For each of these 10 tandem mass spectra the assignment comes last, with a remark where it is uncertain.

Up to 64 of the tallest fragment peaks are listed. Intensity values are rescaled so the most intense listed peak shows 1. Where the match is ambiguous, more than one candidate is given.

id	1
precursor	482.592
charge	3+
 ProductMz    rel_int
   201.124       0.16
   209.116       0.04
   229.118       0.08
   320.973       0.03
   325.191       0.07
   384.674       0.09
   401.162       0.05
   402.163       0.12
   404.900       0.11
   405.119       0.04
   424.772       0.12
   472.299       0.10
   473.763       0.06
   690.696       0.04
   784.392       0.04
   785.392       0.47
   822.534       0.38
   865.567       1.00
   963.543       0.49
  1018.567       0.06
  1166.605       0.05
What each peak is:
785.392,y7
201.124,a2
229.118,b2
325.191,y3
1018.567,y9
Rank 1: VEQATK[+4.0251]PSFESGR[+6.0201]
ID confidence: 0.60
Not ruled out: something unlisted (0.40)

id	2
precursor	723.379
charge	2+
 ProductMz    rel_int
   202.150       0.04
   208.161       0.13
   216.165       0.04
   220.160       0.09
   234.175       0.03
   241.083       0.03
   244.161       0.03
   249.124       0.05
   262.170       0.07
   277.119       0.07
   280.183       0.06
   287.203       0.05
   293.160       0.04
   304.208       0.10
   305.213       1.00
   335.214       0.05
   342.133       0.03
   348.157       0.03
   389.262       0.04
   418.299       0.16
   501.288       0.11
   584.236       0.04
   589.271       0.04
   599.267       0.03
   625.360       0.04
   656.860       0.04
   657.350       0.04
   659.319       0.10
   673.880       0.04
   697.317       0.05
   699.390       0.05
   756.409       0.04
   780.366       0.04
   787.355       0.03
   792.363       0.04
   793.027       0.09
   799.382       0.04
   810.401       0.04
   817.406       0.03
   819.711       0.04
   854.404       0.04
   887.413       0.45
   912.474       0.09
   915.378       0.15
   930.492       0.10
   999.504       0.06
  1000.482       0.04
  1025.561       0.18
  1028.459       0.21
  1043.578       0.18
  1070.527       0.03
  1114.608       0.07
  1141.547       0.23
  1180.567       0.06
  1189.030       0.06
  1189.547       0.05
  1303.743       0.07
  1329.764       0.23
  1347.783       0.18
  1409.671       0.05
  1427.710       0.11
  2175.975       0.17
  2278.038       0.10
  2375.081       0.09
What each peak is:
305.213,y3
1141.547,b10
1028.459,b9
1043.578,b10-H3PO4
418.299,y4
915.378,b8
208.161,y2
930.492,b9-H3PO4
1114.608,y11-H3PO4
287.203,y3-H2O
216.165,b2-H2O
817.406,b8-H3PO4
234.175,b2
Rank 1: K[+4.0251]TS[+79.9663]EDQAAILPGK[+4.0251]
ID confidence: 0.80
Not ruled out: something unlisted (0.20)

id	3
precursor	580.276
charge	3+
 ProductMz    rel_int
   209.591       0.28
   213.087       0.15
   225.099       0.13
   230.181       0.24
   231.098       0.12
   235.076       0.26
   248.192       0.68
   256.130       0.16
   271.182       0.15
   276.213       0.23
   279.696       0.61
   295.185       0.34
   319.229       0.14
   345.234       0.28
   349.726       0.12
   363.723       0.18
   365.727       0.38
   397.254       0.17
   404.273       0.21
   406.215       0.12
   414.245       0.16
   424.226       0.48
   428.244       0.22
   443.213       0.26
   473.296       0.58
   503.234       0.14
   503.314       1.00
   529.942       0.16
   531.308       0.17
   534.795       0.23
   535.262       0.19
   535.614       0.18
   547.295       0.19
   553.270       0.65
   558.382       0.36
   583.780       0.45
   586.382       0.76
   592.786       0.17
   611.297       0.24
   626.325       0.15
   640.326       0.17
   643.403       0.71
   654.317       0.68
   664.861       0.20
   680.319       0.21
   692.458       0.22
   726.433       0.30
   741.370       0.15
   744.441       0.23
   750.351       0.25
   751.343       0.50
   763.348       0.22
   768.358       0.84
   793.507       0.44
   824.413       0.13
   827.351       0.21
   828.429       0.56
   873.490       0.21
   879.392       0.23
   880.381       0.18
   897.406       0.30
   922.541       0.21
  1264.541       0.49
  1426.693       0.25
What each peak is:
768.358,y6
586.382,b5-H3PO4
643.403,b6-H3PO4
654.317,y5
553.270,y4
473.296,b4-H3PO4
424.226,y3
295.185,y2
897.406,y7
750.351,y6-H2O
276.213,b2
744.441,b7-H3PO4
879.392,y7-H2O
404.273,b3
873.490,b8-H3PO4
535.262,y4-H2O
880.381,y7-NH3
213.087,internal-TE-H2O
824.413,b7-H2O
231.098,internal-TE
406.215,y3-H2O
Rank 1: R[+6.0201]LQS[+79.9663]IGTENTEENR[+6.0201]
ID confidence: 0.99
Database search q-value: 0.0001
From protein: Fructose-bisphosphate aldolase A (ALDOA, P04075)
Residues: 43-56
Protein's organism: Homo sapiens

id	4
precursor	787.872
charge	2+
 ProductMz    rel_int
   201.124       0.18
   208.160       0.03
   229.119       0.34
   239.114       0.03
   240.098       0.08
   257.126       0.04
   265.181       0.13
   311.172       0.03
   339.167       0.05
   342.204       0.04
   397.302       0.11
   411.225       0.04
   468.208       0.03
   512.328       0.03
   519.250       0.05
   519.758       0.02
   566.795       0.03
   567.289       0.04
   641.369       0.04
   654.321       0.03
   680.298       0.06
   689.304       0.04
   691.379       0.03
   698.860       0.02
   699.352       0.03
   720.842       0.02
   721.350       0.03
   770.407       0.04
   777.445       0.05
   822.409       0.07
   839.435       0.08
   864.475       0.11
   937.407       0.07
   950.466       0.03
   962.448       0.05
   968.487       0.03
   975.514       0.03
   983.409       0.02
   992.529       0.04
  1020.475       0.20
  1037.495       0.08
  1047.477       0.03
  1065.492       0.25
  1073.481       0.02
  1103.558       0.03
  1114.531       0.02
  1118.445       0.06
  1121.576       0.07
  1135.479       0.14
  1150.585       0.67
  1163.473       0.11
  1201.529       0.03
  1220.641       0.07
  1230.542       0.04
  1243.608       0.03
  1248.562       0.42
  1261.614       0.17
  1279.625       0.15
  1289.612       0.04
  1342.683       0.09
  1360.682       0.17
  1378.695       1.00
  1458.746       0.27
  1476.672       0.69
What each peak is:
864.475,y9-H3PO4
240.098,b2-NH3
1121.576,y11-H3PO4
1220.641,y12-H3PO4
339.167,b3-NH3
777.445,y8-H3PO4
962.448,y9
257.126,b2
992.529,y10-H3PO4
239.114,b2-H2O
468.208,b4-NH3
1201.529,y11-H2O
1073.481,y10-NH3
Rank 1: QQVEQSSAS[+79.9663]QTGIK[+4.0251]
ID confidence: 0.35
Not ruled out: QQVEQSS[+79.9663]ASQTGIK[+4.0251] (0.30); QQVEQSSASQT[+79.9663]GIK[+4.0251] (0.15); something unlisted (0.20)
The peaks do not settle the modification site.
From protein: Serine/threonine-protein kinase WNK1 (WNK1, Q9H4A3)
Residues: 591-604
Protein's organism: Homo sapiens

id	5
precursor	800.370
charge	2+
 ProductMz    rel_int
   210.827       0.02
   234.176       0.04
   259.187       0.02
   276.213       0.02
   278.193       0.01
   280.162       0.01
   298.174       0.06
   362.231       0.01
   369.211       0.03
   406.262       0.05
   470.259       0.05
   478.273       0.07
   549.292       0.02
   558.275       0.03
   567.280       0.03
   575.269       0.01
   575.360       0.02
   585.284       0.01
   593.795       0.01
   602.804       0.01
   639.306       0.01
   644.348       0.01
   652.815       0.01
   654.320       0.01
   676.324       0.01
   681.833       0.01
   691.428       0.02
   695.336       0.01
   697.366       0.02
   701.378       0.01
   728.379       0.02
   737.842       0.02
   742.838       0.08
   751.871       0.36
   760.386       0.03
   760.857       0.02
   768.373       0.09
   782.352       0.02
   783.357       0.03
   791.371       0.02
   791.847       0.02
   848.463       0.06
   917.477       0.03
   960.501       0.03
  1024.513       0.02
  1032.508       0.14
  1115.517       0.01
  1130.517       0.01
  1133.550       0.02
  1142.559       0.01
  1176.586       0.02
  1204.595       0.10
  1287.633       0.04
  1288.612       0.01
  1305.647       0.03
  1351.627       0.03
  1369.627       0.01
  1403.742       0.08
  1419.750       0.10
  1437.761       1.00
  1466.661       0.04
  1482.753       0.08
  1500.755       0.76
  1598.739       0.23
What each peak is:
1032.508,b10-H3PO4
1204.595,b12-H3PO4
768.373,precursor-CH4SO^2
478.273,b4
848.463,b8
298.174,y2
470.259,y4
406.262,y4-CH4SO
234.176,y2-CH4SO
567.280,y5-H2O
917.477,b9-H3PO4
1351.627,b13-H3PO4
783.357,y7-H3PO4
369.211,y3
259.187,b2-NH3
791.371,precursor-H2O^2
1133.550,b11-H3PO4
276.213,b2
585.284,y5
676.324,b13-H3PO4^2
602.804,b12-H3PO4^2
280.162,y2-H2O
Rank 1: LR[+6.0201]SDAGLES[+79.9663]DTAM[+15.9949]K[+4.0251]
ID confidence: 0.99
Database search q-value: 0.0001
From protein: Nucleolar RNA helicase 2 (DDX21, Q9NR30)
Residues: 5-18
Protein's organism: Homo sapiens

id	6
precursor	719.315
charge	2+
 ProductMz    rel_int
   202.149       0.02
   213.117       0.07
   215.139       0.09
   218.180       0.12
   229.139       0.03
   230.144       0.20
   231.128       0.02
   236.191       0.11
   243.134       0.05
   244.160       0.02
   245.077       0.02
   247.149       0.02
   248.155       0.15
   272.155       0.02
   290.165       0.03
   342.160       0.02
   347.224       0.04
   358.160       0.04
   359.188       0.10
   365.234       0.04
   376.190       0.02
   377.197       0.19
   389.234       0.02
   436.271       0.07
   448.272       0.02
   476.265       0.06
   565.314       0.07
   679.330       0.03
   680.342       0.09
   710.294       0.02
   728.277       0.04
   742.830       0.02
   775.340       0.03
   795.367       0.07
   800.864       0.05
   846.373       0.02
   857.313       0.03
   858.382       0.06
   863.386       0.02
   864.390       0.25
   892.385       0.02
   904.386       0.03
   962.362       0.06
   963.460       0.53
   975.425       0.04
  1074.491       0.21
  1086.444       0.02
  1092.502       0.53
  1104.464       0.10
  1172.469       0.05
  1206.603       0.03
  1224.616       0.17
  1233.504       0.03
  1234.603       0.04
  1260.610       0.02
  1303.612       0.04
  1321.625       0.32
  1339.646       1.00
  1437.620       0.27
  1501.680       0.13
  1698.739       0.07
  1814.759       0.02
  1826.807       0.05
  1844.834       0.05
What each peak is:
963.460,y8-H3PO4
1092.502,y9-H3PO4
1437.620,precursor
1074.491,b9-H3PO4
230.144,b2-H2O
377.197,b3
1224.616,y10-H3PO4
248.155,b2
359.188,b3-H2O
1172.469,b9
231.128,b2-NH3
Rank 1: DK[+4.0251]EQELS[+79.9663]EEDK[+4.0251]
ID confidence: 0.55
Not ruled out: something unlisted (0.45)

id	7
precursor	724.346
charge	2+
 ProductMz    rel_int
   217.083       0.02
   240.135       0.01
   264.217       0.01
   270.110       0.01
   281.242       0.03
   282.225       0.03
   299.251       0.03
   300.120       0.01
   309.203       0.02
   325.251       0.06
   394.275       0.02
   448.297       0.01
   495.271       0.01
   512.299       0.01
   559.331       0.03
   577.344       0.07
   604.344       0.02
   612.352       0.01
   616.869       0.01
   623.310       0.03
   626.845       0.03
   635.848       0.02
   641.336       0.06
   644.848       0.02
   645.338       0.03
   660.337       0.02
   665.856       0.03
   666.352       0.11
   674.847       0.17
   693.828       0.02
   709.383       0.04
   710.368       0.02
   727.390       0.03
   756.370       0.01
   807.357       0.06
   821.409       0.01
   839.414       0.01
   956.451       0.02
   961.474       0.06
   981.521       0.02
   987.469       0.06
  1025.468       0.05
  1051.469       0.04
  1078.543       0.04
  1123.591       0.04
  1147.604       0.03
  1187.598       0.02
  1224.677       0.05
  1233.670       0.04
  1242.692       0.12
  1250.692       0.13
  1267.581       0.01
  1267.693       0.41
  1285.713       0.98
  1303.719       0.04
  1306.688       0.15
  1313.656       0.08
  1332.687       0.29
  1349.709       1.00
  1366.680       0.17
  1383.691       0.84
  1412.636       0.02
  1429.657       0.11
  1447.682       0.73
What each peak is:
577.344,y5-CH4SO
641.336,y5
325.251,b2
807.357,b6
1025.468,y9-H3PO4
709.383,b6-H3PO4
1187.598,y10-H3PO4
956.451,y8
394.275,b3-H3PO4
448.297,y4-CH4SO
821.409,y7-CH4SO
512.299,y4
756.370,y6
495.271,y4-NH3
Rank 1: R[+6.0201]R[+6.0201]S[+79.9663]AEDELAM[+15.9949]R[+6.0201]
ID confidence: 0.90
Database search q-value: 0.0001
From protein: Exosome complex component RRP4 (EXOSC2, Q13868)
Residues: 122-132
Protein's organism: Homo sapiens

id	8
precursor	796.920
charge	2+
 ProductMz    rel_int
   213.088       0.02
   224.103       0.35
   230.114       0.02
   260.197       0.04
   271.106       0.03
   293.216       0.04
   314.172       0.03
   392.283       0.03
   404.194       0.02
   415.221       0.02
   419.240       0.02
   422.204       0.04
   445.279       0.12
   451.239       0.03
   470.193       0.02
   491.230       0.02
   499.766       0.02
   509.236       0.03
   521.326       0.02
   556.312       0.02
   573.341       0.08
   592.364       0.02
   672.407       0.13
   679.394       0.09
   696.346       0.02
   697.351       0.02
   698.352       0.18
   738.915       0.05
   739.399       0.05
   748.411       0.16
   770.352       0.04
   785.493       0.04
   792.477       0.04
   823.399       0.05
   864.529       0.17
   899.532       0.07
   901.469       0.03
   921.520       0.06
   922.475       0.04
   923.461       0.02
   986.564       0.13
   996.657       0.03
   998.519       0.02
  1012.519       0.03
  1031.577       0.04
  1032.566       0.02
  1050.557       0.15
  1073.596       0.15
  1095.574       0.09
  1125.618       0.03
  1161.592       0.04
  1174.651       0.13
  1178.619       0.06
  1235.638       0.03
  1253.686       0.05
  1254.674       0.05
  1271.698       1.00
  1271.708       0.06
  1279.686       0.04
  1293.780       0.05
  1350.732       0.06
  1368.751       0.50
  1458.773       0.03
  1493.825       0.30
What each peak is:
1050.557,y10
679.394,y7
921.520,y9
1178.619,y11
792.477,y8
1161.592,y11-NH3
293.216,y3
1279.686,y12
314.172,b3
392.283,y4
592.364,y6
1032.566,y10-H2O
415.221,b4
521.326,y5
696.346,y13-NH3^2
Rank 1: LAETQEEISAEVAAK[+4.0251]
ID confidence: 0.90
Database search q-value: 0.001
From protein: Putative RNA-binding protein Luc7-like 2 (LUC7L2, Q9Y383)
Residues: 108-122
Protein's organism: Homo sapiens

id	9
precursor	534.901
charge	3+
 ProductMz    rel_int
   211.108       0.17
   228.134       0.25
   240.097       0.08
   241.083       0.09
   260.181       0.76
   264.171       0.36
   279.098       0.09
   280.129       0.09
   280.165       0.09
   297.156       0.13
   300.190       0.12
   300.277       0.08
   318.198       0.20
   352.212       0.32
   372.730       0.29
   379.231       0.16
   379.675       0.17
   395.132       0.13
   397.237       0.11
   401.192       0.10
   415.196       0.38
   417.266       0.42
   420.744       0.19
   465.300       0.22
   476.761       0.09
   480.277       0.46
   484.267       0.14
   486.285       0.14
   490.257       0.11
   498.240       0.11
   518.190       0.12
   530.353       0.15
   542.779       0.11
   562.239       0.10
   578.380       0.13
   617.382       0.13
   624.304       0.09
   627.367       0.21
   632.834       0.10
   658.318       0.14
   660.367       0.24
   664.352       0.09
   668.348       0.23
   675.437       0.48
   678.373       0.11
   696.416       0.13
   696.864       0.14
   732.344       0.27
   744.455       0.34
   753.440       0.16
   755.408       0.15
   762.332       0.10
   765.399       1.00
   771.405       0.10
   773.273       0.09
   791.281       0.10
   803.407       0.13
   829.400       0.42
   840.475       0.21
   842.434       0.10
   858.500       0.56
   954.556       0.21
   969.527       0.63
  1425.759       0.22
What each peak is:
969.527,y9-H3PO4
417.266,y3
840.475,y8-H3PO4
318.198,y2
420.744,y8-H3PO4^2
753.440,y7-H2O
530.353,y4
696.416,y6-H2O
617.382,y5
300.190,y5-H2O^2
518.190,b4-H2O
542.779,y10-H3PO4^2
791.281,b7-H3PO4
241.083,b2-NH3
624.304,y11-H3PO4^2
240.097,b2-H2O
Rank 1: QEYDES[+79.9663]GPSIVHR[+6.0201]
ID confidence: 0.50
Not ruled out: QEYDESGPS[+79.9663]IVHR[+6.0201] (0.40)
The peaks do not settle the modification site.

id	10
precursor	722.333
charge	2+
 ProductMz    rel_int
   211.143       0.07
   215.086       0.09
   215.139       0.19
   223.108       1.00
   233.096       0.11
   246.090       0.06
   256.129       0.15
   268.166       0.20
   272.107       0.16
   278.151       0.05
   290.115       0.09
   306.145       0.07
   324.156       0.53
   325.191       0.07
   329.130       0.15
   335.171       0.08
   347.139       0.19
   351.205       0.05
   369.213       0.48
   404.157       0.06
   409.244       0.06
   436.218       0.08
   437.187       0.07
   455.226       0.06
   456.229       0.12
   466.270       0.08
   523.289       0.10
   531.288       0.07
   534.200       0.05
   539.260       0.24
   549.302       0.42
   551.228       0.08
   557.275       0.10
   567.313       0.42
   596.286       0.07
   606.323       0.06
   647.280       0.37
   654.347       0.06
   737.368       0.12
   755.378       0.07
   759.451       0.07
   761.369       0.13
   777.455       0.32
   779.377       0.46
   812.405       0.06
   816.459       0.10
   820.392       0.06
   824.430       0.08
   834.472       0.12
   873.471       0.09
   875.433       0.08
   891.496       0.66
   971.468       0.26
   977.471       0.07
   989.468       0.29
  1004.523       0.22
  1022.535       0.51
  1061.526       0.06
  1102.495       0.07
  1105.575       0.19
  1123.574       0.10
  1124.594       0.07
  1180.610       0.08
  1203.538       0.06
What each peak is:
223.108,y2
891.496,b10-H3PO4
324.156,y3
1022.535,b11-H3PO4
369.213,b4-H3PO4
779.377,y8
567.313,b6-H3PO4
647.280,b6-H2O
777.455,b8-H3PO4
989.468,b10
971.468,b10-H2O
268.166,b3-H2O
215.139,b2
347.139,internal-GGMT
272.107,internal-GMT-H2O
761.369,y8-H2O
834.472,b9-H3PO4
456.229,internal-PLGGM
233.096,internal-MT
557.275,internal-PLGGMT
523.289,internal-PTPLGG
1123.574,b12-H3PO4
290.115,internal-GMT
215.086,internal-MT-H2O
1180.610,b13-H3PO4
466.270,b5-H3PO4
875.433,b8
551.228,y6-H2O
306.145,y3-H2O
211.143,internal-PL
977.471,y10
437.187,y4-H2O
1102.495,b11-H2O
1203.538,b12-H2O
246.090,internal-GGM
409.244,internal-PTPL
Rank 1: LTAT[+79.9663]PTPLGGMTGF
ID confidence: 0.95
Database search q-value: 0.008
From protein: Splicing factor 3B subunit 1 (SF3B1, O75533)
Residues: 431-444
Protein's organism: Homo sapiens
Cleavage: one end was not made by the enzyme

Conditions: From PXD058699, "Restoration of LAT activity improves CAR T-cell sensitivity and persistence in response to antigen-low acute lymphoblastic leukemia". Sample origin: Homo sapiens. SDS/TCEP lysis, SP3 digestion with Lys-C/trypsin, TiO2 then Fe-NTA phosphopeptide enrichment, high-pH C18 fractionation into 12 concatenated fractions; SILAC (light/medium/heavy) analysed on Q Exactive HF-X. The protease used was trypsin. Instrument of acquisition: Q Exactive HF-X. Fragment peaks have been charge-reduced to 1+ wherever their charge could be determined.